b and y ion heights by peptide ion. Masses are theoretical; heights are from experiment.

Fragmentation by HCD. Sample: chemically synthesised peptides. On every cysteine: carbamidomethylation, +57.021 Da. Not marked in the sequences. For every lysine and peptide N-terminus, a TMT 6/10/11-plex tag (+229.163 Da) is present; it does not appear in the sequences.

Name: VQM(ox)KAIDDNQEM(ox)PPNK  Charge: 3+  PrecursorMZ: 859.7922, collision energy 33
> 294.189 8 y(3)++
> 329.239 11 b(1)+
> 342.716 49 y(4)++
> 376.276 10 y(1)+
> 416.233 4 y(5)++
> 457.297 5 b(2)+
> 481.299 3 b(4)++
> 490.319 6 y(2)+
> 516.817 5 b(5)++
> 573.359 8 b(6)++
> 587.371 27 y(3)+
> 630.873 23 b(7)++
> 684.424 100 y(4)+
> 688.386 27 b(8)++
> 745.408 6 b(9)++
> 809.437 15 b(10)++
> 831.460 11 y(5)+
> 873.958 33 b(11)++
> 947.476 16 b(12)++
> 960.502 4 y(6)+
> 1125.069 1 y(15)++
> 1202.604 4 y(8)+
> 1317.631 2 y(9)+
> 1375.766 1 b(8)+

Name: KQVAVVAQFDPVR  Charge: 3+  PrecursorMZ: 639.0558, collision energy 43
> 175.119 33 y(1)+
> 274.187 2 y(2)+
> 294.218 7 b(1)++
> 358.247 27 b(2)++
> 371.240 100 y(3)+
> 407.781 30 b(3)++
> 443.300 61 b(4)++
> 486.267 1 y(4)+
> 492.834 41 b(5)++
> 542.368 19 b(6)++
> 577.887 10 b(7)++
> 587.428 5 b(1)+
> 633.336 2 y(5)+
> 641.916 3 b(8)++
> 715.487 4 b(2)+
> 761.394 1 y(6)+
> 772.964 2 b(10)++
> 814.555 3 b(3)+
> 832.431 4 y(7)+
> 885.592 7 b(4)+
> 931.500 3 y(8)+
> 984.661 4 b(5)+
> 1030.568 2 y(9)+
> 1083.729 2 b(6)+
> 1101.605 3 y(10)+
> 1154.766 1 b(7)+

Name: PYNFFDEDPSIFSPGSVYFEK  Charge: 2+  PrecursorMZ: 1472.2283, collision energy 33
> 376.276 30 y(1)+
> 490.286 17 b(2)+
> 505.318 15 y(2)+
> 604.329 18 b(3)+
> 652.387 22 y(3)+
> 751.398 19 b(4)+
> 815.450 26 y(4)+
> 898.466 16 b(5)+
> 914.518 7 y(5)+
> 1001.551 6 y(6)+
> 1013.493 47 b(6)+
> 1142.536 13 b(7)+
> 1155.625 44 y(8)+
> 1242.657 21 y(9)+
> 1257.562 100 b(8)+
> 1389.725 14 y(10)+
> 1441.647 5 b(10)+
> 1554.731 6 b(11)+
> 1686.894 27 y(13)+
> 1701.800 3 b(12)+
> 1788.832 6 b(13)+

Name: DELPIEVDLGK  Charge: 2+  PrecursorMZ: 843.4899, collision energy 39
> 345.197 34 b(1)+
> 376.276 15 y(1)+
> 433.297 27 y(2)+
> 474.240 100 b(2)+
> 546.381 42 y(3)+
> 587.324 51 b(3)+
> 661.408 13 y(4)+
> 684.377 8 b(4)+
> 760.477 9 y(5)+
> 797.461 6 b(5)+
> 889.519 8 y(6)+
> 926.503 9 b(6)+
> 1002.603 2 y(7)+
> 1025.572 2 b(7)+
> 1099.656 20 y(8)+
> 1140.599 8 b(8)+
> 1212.740 2 y(9)+

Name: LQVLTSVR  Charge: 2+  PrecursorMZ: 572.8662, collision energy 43
> 175.119 100 y(1)+
> 274.187 13 y(2)+
> 343.254 43 b(1)+
> 361.219 12 y(3)+
> 462.267 10 y(4)+
> 471.313 93 b(2)+
> 570.381 85 b(3)+
> 575.351 13 y(5)+
> 674.420 13 y(6)+
> 683.465 33 b(4)+
> 784.513 18 b(5)+
> 802.478 23 y(7)+
> 871.545 8 b(6)+

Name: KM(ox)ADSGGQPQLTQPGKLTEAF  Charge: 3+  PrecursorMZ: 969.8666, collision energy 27
> 166.086 2 y(1)+
> 237.123 3 y(2)+
> 367.735 1 b(2)++
> 403.254 2 b(3)++
> 460.767 39 b(4)++
> 467.214 2 y(4)+
> 504.283 3 b(5)++
> 532.794 2 b(6)++
> 546.319 54 y(8)++
> 561.305 5 b(7)++
> 580.298 1 y(5)+
> 587.428 2 b(1)+
> 610.348 5 y(9)++
> 625.334 100 b(8)++
> 660.872 4 y(10)++
> 673.861 8 b(9)++
> 717.414 4 y(11)++
> 737.890 77 b(10)++
> 781.443 1 y(12)++
> 794.432 76 b(11)++
> 829.969 72 y(13)++
> 844.956 51 b(12)++
> 908.985 73 b(13)++
> 920.528 6 b(4)+
> 937.556 3 y(6)+
> 994.577 6 y(7)+
> 1007.560 2 b(5)+
> 1064.581 1 b(6)+
> 1091.630 99 y(8)+
> 1121.603 3 b(7)+
> 1164.651 2 b(16)++
> 1219.688 15 y(9)+
> 1221.193 1 b(17)++
> 1249.661 31 b(8)+
> 1320.736 18 y(10)+
> 1433.820 5 y(11)+
> 1474.772 1 b(10)+
> 1658.932 3 y(13)+

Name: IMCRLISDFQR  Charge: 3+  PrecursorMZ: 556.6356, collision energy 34
> 175.119 33 y(1)+
> 303.178 2 y(2)+
> 343.254 8 b(1)+
> 395.717 24 b(4)++
> 450.246 62 y(3)+
> 452.259 7 b(5)++
> 474.295 17 b(2)+
> 508.801 6 b(6)++
> 552.317 7 b(7)++
> 565.273 7 y(4)+
> 597.806 2 y(9)++
> 609.830 100 b(8)++
> 634.325 5 b(3)+
> 652.305 30 y(5)+
> 663.326 5 y(10)++
> 683.365 12 b(9)++
> 747.394 17 b(10)++
> 765.389 15 y(6)+
> 878.473 10 y(7)+

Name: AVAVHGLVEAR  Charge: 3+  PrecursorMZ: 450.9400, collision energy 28
> 175.119 10 y(1)+
> 246.156 32 y(2)+
> 301.207 6 b(1)+
> 354.224 27 b(5)++
> 375.199 6 y(3)+
> 382.734 43 b(6)++
> 391.219 37 y(7)++
> 400.276 17 b(2)+
> 439.276 12 b(7)++
> 471.313 82 b(3)+
> 474.267 18 y(4)+
> 488.811 5 b(8)++
> 553.332 5 b(9)++
> 570.381 91 b(4)+
> 587.351 18 y(5)+
> 644.373 100 y(6)+
> 781.432 15 y(7)+
> 880.500 2 y(8)+
> 951.537 1 y(9)+